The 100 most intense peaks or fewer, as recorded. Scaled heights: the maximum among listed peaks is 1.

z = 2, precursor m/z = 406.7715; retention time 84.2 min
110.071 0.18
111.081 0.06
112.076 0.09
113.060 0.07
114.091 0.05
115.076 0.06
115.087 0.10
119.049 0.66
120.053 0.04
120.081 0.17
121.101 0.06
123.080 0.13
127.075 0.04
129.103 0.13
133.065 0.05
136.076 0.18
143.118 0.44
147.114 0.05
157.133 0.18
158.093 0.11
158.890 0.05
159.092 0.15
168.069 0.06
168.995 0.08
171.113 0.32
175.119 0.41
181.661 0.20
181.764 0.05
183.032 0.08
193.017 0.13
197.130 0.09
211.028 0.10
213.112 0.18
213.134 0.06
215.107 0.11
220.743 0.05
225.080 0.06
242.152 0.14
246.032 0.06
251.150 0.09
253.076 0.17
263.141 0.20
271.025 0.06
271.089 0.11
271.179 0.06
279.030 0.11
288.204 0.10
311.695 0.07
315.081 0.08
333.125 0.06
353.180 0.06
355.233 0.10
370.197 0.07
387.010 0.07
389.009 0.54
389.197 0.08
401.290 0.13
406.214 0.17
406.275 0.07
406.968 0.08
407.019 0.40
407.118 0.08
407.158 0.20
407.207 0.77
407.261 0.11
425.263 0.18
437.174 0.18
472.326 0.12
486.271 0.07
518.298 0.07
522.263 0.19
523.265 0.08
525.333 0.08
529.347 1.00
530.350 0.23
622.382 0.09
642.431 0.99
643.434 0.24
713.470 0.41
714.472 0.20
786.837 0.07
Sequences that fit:
1) VALGALLR	firm, 99%
PTMs: none
Chemical formula: C37H69N11O9
Residues the ladder does not order: none
Peak identities: 143.118 a2, 158.093 y1-NH3, 171.113 b2, 175.119 y1, 242.152 int ALG, 271.179 y2-NH3, 288.204 y2, 355.233 int LGAL, 401.290 y3, 472.326 y4, 529.347 y5, 530.350 y5 isotope, 642.431 y6, 643.434 y6 isotope, 713.470 y7, 714.472 y7 isotope

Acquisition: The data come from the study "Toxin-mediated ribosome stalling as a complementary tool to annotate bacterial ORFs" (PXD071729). Sample organism: Mycobacterium tuberculosis H37Rv. Protease for the digest: trypsin. The instrument was Orbitrap Eclipse.